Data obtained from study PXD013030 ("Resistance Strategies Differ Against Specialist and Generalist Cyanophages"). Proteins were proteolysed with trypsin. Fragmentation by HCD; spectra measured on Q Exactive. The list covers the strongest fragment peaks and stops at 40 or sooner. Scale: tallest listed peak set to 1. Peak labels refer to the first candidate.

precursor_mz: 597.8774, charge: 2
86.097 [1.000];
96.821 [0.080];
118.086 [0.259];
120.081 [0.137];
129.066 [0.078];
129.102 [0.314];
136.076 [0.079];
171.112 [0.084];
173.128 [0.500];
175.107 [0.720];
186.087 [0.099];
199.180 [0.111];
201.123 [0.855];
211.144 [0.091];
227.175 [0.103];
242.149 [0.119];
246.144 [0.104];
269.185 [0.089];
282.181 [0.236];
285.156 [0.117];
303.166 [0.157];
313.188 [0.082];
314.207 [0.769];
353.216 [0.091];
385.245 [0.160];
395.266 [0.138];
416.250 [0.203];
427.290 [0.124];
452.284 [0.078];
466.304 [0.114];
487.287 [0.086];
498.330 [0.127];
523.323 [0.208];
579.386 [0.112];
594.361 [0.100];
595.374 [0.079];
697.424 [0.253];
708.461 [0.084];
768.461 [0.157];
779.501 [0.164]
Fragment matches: 118.086 [y1 +V], 175.107 [y2 +G], 246.144 [y3 +A], 303.166 [y4 +G], 416.250 [y5 +L], 487.287 [y6 +A], 697.424 [y8 +PL], 768.461 [y9 +A], 201.123 [b2 +SL], 314.207 [b3 +L], 427.290 [b4 +I], 498.330 [b5 +A], 708.461 [b7 +PL], 779.501 [b8 +A], 285.156 [y4-H2O], 173.128 [a2], 129.066 [internal GA], 171.112 [internal LG], 186.087 [internal GAG], 199.180 [internal LL-CO], 211.144 [internal PL], 227.175 [internal LL], 242.149 [internal ALG], 282.181 [internal IAP], 313.188 [internal ALGA], 353.216 [internal APLA], 395.266 [internal LIAP], 452.284 [internal PLALG], 523.323 [internal PLALGA], 86.097 [immonium L/I]
Proposed peptide: SLLIAPLALGAGV
Conf.: confident, 99%
Modifications: none
Error: +1.6 ppm
Matched intensity: 85%
Neutral mass: 1193.740 Da
Termini: one end was not made by the enzyme
Order taken from the database: S1-L2, P6-L7